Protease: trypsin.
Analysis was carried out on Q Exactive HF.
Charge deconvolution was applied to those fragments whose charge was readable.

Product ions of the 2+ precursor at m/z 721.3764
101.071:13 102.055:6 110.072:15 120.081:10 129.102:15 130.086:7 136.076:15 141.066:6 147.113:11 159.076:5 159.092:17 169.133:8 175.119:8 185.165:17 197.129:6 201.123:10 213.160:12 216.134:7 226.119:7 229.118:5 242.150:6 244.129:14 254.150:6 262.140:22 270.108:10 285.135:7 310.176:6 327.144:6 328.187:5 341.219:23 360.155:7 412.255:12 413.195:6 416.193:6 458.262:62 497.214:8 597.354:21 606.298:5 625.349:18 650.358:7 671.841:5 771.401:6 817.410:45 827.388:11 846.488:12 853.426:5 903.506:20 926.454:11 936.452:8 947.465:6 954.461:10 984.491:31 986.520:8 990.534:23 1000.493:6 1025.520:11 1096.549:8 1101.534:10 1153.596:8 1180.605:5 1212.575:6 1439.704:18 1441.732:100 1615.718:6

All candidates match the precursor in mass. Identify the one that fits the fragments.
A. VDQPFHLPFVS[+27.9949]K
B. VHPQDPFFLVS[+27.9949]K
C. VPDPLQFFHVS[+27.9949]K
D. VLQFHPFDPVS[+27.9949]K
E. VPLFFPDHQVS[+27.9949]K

VLQFHPFDPVS[+27.9949]K, option D.

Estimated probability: 0.90
Explained peaks:
ion	m/z
imm(Q)	101.071
imm(H)	110.072
imm(F)	120.081
y1-H2O	129.102
y1-NH3	130.086
y1	147.113
PV-CO internal	169.133
a2	185.165
PV internal	197.129
b2	213.160
LQ internal	242.150
y2-H2O	244.129
y2	262.140
FH internal	285.135
b3	341.219
PFD internal	360.155
QFH internal	413.195
y4	458.262
HPFD internal	497.214
a5	597.354
y10-H2O^2	606.298
b5	625.349
y11^2	671.841
y7	817.410
y8-H2O	936.452
y8	954.461
b8	984.491
y9	1101.534
b10	1180.605
y10-NH3	1212.575